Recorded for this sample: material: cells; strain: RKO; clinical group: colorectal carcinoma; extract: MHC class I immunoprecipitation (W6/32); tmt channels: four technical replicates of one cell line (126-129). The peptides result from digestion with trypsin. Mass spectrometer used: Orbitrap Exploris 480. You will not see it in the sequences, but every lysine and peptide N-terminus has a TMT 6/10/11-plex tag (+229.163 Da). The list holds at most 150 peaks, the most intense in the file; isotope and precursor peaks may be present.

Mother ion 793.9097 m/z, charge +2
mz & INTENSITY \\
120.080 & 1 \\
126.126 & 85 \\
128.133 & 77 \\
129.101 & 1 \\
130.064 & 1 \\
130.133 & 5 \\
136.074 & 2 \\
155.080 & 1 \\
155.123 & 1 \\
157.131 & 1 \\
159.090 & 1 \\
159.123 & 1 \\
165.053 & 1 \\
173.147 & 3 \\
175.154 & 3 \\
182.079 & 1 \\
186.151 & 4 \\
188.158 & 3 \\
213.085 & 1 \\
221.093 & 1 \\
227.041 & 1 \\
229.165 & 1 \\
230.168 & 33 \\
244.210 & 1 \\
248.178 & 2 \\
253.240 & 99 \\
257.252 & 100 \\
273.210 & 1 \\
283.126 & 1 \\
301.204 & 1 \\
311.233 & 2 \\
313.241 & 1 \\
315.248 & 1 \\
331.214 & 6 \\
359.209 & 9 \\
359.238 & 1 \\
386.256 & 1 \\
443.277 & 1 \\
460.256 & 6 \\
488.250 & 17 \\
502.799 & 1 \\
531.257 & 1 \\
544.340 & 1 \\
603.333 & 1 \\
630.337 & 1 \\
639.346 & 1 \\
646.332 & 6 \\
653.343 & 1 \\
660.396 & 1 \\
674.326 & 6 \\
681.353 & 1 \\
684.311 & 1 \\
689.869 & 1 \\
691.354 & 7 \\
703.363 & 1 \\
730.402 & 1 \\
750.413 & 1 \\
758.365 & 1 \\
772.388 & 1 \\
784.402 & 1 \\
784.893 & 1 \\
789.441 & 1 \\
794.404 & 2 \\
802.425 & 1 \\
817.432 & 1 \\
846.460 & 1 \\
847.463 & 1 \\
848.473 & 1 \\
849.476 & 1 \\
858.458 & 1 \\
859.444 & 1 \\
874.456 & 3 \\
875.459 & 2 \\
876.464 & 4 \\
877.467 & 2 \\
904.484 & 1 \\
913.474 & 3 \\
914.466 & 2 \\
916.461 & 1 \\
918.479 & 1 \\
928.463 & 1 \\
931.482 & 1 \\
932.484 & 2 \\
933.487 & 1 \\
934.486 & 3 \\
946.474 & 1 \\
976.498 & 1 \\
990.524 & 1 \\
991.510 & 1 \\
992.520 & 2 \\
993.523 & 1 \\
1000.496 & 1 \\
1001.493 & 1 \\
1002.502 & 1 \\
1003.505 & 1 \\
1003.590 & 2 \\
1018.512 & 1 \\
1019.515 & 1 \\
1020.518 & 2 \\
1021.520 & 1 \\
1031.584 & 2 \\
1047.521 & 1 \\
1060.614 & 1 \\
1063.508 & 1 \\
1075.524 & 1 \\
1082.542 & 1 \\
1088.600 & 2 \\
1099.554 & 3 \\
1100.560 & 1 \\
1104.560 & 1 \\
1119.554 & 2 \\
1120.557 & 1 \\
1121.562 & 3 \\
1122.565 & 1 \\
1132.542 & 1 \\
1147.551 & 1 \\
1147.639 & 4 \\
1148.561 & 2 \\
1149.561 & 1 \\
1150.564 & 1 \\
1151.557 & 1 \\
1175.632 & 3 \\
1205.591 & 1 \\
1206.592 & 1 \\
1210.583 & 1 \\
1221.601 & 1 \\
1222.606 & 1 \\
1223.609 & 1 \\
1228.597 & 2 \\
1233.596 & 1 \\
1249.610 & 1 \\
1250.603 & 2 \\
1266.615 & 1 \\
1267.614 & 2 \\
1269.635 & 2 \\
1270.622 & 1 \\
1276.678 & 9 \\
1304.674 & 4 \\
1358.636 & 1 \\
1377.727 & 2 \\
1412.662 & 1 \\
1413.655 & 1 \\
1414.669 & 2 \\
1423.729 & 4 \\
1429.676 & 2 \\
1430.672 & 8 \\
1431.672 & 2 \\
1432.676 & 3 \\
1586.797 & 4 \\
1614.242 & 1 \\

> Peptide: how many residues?
9 residues.

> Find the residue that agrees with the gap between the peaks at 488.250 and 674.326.
Delta = 186.076; match: tryptophan (W) (residue mass 186.079).

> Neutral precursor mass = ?
With 1.00728 as the proton mass, (m/z − 1.00728) × 2 = 1585.805 Da.

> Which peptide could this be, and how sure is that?
* EEWKGSETY [99%]

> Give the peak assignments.
182.079 is y1, 283.126 is y2, 913.474 is y6, 1099.554 is y7, 1228.597 is y8, 359.209 is b1, 488.250 is b2, 674.326 is b3, 1031.584 is b4, 1088.600 is b5, 1175.632 is b6, 1304.674 is b7, 703.363 is b8 2+, 1210.583 is y8-H2O, 331.214 is a1, 460.256 is a2, 646.332 is a3, 1003.590 is a4, 1060.614 is a5, 1147.639 is a6, 1276.678 is a7, 784.893 is precursor-H2O 2+, 1586.797 is precursor, 136.074 is Imm-Y, 159.090 is Imm-W, 230.168 is intact tag, 126.126 is tag reporter, 128.133 is tag reporter, 130.133 is tag reporter, 1100.560 is y7 isotope

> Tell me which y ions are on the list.
y1, y2, y6, y7 and y8.

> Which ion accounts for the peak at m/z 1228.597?
m/z 1228.597 is assigned as y8, that is, the last 8 residues (EWKGSETY), charge 1+.

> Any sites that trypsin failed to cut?
Missed after K4; count 1.

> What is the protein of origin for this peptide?
Cip1-interacting zinc finger protein (CIZ1, Q9ULV3), residues 774 to 782.